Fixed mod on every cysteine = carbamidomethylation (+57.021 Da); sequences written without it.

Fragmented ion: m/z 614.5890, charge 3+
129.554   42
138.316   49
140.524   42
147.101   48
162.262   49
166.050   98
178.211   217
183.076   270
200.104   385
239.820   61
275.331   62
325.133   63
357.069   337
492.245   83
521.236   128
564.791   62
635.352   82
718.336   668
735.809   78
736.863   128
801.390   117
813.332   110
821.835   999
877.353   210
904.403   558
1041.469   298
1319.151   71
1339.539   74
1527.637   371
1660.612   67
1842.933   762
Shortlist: {"AQDGEDNAHGEPEESTR": "90%"}
Molecular formula: C71H108N24O34 | Theoretical neutral mass: 1840.7460 Da | Intensity explained: 63% | Bonds covered: 7 of 16 | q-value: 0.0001 | Residues the ladder does not order: A1-Q2, E5-A8, G10-E11, P12-E13, E14-R17
Explained peaks: 821.835 [y15 2+], 718.336 [y6], 904.403 [y8], 200.104 [b2], 1527.637 [y14], 1041.469 [y9], 183.076 [b2-NH3], 877.353 [y16-NH3 2+], 521.236 [y9 2+], 813.332 [y15-NH3 2+], 492.245 [y4], 735.809 [y13 2+]

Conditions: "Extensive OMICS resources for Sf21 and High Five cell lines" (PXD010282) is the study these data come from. Species in the dataset: Spodoptera frugiperda and Trichoplusia ni. Sample conditions: strain: High Five; material: cells; extract: tryptic peptides, high pH reversed-phase prefractionated; method: MaxQuant Andromeda peak list, HCD FTMS. The digest was prepared with trypsin. Peaks come from MaxQuant's processed lists, in which most multiply charged fragments are given as 1+.